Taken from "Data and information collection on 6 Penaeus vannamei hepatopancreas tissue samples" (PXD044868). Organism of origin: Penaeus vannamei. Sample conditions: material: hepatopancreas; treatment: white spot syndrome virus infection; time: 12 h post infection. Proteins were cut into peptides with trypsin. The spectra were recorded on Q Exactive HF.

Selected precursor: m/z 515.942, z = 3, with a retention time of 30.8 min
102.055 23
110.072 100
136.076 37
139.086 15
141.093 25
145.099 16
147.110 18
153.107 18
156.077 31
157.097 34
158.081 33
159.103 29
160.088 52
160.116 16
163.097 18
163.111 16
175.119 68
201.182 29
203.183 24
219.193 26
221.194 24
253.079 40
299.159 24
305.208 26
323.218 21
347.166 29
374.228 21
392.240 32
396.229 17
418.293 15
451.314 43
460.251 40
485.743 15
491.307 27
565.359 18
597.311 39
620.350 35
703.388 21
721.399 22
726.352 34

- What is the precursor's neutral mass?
  1544.804 Da, i.e. (m/z − 1.00728) × 3.

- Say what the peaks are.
  y1 +R at 175.119; y3 +GD at 347.166; y4 +L at 460.251; y5 +H at 597.311; y5(2+) at 299.159; y6 +E at 726.352; b1 +[iTRAQ8plex]-S at 392.240; b2 +V at 491.307; b3 +E at 620.350; b4 +T at 721.399; b4-H2O at 703.388; immonium E at 102.055; immonium H at 110.072

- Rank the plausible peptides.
  [iTRAQ8plex]-SVETVEHLGDR 99%

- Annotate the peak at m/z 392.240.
  The signal at m/z 392.240 is annotated b1: the first residue (S), charge 1+.

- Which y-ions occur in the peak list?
  y1, y3, y4, y5 and y6.

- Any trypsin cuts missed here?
  No missed cleavages.